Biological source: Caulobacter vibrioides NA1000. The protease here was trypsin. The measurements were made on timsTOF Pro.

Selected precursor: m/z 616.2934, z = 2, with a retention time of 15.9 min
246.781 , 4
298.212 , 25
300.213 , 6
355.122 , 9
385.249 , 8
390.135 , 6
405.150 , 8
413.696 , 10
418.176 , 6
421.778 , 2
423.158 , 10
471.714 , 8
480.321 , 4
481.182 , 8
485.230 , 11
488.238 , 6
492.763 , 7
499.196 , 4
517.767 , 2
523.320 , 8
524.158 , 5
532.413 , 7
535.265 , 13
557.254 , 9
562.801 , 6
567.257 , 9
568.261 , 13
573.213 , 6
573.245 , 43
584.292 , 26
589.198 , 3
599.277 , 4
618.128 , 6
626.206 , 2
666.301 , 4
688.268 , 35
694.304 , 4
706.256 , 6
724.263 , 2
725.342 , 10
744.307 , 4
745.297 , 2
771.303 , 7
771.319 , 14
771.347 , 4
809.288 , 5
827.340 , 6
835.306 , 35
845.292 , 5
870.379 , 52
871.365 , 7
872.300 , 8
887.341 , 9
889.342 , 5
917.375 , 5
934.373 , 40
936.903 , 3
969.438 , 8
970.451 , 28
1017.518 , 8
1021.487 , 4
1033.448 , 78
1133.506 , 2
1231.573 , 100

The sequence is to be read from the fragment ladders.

From precursor m/z 616.2934 and charge 2+, the neutral mass comes to 1230.572 Da.

From a start of water plus a proton (19.018), the y ions read from the C-terminal end:
y(n) 573.245: +554.227 = a gap, left open
y(n) 688.268: +115.023 = D
y(n) 835.306: +147.038 = M(+15.99)
y(n) 934.373: +99.067 = V
y(n) 1033.448: +99.075 = V
Delta (MH+ - last y): 198.13 = possibly V + V

Result: [198.13 Da]VVM[+15.9949]D[554.227 Da], incomplete where a mass is shown.

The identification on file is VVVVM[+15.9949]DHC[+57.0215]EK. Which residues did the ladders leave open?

VV accounts for the 198.13 gap (calc. 198.137).
HC[+57.0215]EK accounts for the 554.227 gap (calc. 554.227).
Whole peptide: calculated 1230.574 Da, measured 1230.572.

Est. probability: 0.99
Fragment annotation:
1231.573 → precursor
1033.448 → y8
870.379 → y7-CH4SO
573.245 → y4
934.373 → y7
688.268 → y5
835.306 → y6
584.292 → precursor-CH4SO++
298.212 → b3
969.438 → y8-CH4SO
771.303 → y6-CH4SO
418.176 → y3-H2O
480.321 → b5-CH4SO
499.196 → internal-VM[+15.9949]DH